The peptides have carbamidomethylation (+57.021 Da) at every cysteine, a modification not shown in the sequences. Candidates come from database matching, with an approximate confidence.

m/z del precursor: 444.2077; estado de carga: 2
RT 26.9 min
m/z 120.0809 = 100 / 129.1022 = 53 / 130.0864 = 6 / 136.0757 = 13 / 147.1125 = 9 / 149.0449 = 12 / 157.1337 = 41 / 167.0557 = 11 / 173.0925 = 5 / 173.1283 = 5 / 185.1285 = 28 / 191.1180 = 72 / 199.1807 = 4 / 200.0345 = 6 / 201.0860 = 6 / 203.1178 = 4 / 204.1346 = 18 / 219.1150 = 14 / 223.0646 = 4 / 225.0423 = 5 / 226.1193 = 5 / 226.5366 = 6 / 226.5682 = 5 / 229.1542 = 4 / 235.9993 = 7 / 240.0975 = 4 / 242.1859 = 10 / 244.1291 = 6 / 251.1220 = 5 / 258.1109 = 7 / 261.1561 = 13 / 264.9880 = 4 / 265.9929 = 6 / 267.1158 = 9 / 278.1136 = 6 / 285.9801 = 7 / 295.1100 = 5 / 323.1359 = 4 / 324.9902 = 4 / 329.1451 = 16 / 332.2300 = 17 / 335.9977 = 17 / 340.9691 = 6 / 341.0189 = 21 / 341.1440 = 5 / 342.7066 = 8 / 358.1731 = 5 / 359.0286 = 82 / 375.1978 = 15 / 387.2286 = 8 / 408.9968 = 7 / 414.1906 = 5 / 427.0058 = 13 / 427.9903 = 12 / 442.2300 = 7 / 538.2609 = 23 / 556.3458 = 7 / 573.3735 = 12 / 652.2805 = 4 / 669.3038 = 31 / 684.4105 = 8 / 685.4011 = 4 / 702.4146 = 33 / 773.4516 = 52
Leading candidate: AFMYNNK
Confidence in the match: very high
Modified residues: none; Calculated monoisotopic mass: 886.4007 Da; Precursor mass error: +0.1 ppm; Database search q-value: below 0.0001; Species: Fervidobacterium pennivorans; Precursor neutral mass: 886.401 Da; Termini: one end was not made by the enzyme; Order not fixed by the main ion series: A1-F2
Peaks accounted for:
m/z 120.0809 = 100 "imm F" / 129.1022 = 53 "y1-H2O" / 130.0864 = 6 "y1-NH3" / 136.0757 = 13 "imm Y" / 147.1125 = 9 "y1" / 149.0449 = 12 "none" / 157.1337 = 41 "none" / 167.0557 = 11 "none" / 173.0925 = 5 "none" / 173.1283 = 5 "none" / 185.1285 = 28 "none" / 191.1180 = 72 "a2" / 199.1807 = 4 "none" / 200.0345 = 6 "none" / 201.0860 = 6 "none" / 203.1178 = 4 "none" / 204.1346 = 18 "none" / 219.1150 = 14 "b2" / 223.0646 = 4 "none" / 225.0423 = 5 "none" / 226.1193 = 5 "none" / 226.5366 = 6 "none" / 226.5682 = 5 "none" / 229.1542 = 4 "none" / 235.9993 = 7 "none" / 240.0975 = 4 "none" / 242.1859 = 10 "none" / 244.1291 = 6 "y2-NH3" / 251.1220 = 5 "none" / 258.1109 = 7 "none" / 261.1561 = 13 "y2" / 264.9880 = 4 "none" / 265.9929 = 6 "none" / 267.1158 = 9 "none" / 278.1136 = 6 "none" / 285.9801 = 7 "none" / 295.1100 = 5 "none" / 323.1359 = 4 "none" / 324.9902 = 4 "none" / 329.1451 = 16 "none" / 332.2300 = 17 "none" / 335.9977 = 17 "none" / 340.9691 = 6 "none" / 341.0189 = 21 "none" / 341.1440 = 5 "none" / 342.7066 = 8 "none" / 358.1731 = 5 "y3-NH3" / 359.0286 = 82 "none" / 375.1978 = 15 "y3" / 387.2286 = 8 "none" / 408.9968 = 7 "none" / 414.1906 = 5 "none" / 427.0058 = 13 "none" / 427.9903 = 12 "none" / 442.2300 = 7 "none" / 538.2609 = 23 "y4" / 556.3458 = 7 "none" / 573.3735 = 12 "none" / 652.2805 = 4 "y5-NH3" / 669.3038 = 31 "y5" / 684.4105 = 8 "none" / 685.4011 = 4 "none" / 702.4146 = 33 "none" / 773.4516 = 52 "none"

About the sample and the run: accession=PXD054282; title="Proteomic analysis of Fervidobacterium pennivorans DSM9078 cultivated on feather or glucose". Derived from Fervidobacterium pennivorans DSM 9078. Recorded for this sample: strain: DSM 9078; genome: CP003260. The protease used was trypsin. Which instrument? Orbitrap Exploris 480.